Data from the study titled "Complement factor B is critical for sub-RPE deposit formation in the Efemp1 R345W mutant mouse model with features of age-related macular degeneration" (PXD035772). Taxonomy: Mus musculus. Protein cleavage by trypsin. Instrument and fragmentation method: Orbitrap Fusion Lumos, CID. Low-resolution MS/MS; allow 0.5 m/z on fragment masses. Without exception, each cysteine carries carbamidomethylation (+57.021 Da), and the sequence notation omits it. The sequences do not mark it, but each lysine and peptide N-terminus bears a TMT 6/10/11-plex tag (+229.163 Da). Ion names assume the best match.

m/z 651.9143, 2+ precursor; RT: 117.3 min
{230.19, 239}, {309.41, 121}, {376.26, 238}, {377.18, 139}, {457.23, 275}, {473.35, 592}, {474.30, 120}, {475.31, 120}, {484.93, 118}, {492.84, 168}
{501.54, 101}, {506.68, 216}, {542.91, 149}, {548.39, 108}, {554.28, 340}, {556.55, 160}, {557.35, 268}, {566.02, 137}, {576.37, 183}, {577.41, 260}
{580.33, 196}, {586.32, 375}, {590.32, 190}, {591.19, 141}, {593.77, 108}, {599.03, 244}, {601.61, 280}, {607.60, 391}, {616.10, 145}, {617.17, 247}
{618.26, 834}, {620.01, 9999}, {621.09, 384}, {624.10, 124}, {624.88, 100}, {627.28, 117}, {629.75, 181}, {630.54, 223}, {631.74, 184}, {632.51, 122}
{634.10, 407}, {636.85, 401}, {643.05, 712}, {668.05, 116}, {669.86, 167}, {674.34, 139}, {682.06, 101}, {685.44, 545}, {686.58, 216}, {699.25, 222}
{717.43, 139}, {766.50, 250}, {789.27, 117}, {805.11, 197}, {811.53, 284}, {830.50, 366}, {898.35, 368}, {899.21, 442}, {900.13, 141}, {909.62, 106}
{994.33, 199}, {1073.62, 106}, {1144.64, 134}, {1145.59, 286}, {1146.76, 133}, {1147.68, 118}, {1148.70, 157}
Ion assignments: y1 at 376.26, y2 at 473.35, y3 at 586.32, y4 at 685.44, b3 at 618.26, b5 at 830.50, precursor-H2O^2+ at 643.05, y2 isotope at 474.30, y4 isotope at 686.58
Leading candidate: M[+15.9949]QLVLPK [very likely, 90%]
PTMs: oxidation on M1 | Molecular formula: C54[13C]8H109N11[15N]2O14S | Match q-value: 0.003 | Taxon: Mus musculus | Measured neutral mass: 1301.814 Da | Order not shown by the fragments: M1-L3